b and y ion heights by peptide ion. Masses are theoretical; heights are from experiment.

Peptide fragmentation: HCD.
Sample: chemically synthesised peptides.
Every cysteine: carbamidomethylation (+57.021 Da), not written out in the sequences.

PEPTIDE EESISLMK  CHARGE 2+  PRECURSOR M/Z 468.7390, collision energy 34
147.113 45 y1+
259.092 5 b2+
278.153 64 y2+
391.237 17 y3+
478.269 100 y4+
591.353 15 y5+
659.325 10 b6+
678.385 44 y6+
807.428 14 y7+

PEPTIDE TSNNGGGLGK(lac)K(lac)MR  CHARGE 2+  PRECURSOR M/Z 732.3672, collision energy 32
175.119 31 y1+
189.087 12 b2+
303.130 1 b3+
306.159 21 y2+
417.173 6 b4+
438.752 2 y6++
467.263 3 y7++
474.194 4 b5+
506.276 40 y3+
524.284 2 y9++
588.237 2 b7+
638.327 2 y11++
706.392 10 y4+
763.413 100 y5+
876.497 12 y6+
933.519 39 y7+
990.540 43 y8+
1047.562 54 y9+
1161.604 30 y10+
1275.647 8 y11+
1362.679 2 y12+

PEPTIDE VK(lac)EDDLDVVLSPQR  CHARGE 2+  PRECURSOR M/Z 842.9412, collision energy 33
175.119 17 y1+
300.192 56 b2+
303.178 3 y2+
400.230 39 y3+
429.234 13 b3+
487.262 54 y4+
544.261 6 b4+
600.346 39 y5+
659.288 7 b5+
699.415 45 y6+
772.372 4 b6+
798.483 37 y7+
887.399 10 b7+
913.510 48 y8+
986.468 6 b8+
1026.594 26 y9+
1141.621 23 y10+
1256.648 47 y11+
1385.691 100 y12+

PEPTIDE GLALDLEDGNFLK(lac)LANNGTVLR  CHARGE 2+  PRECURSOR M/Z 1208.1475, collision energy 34
171.113 39 b2+
175.119 29 y1+
242.150 68 b3+
288.203 16 y2+
355.234 11 b4+
387.271 7 y3+
470.261 21 b5+
488.319 6 y4+
545.341 18 y5+
583.345 6 b6+
659.383 22 y6+
712.388 6 b7+
773.426 38 y7+
827.415 12 b8+
844.464 87 y8+
957.548 100 y9+
1157.664 72 y10+
1270.748 47 y11+
1417.816 37 y12+
1458.747 10 b13+
1531.859 14 y13+
1571.832 6 b14+
1588.881 41 y14+
1703.907 34 y15+
1832.950 26 y16+
1946.034 7 y17+

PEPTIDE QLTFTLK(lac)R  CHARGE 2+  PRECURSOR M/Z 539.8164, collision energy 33
175.119 100 y1+
242.150 6 b2+
375.235 6 y2+
488.319 13 y3+
589.367 23 y4+
736.435 12 y5+
837.483 29 y6+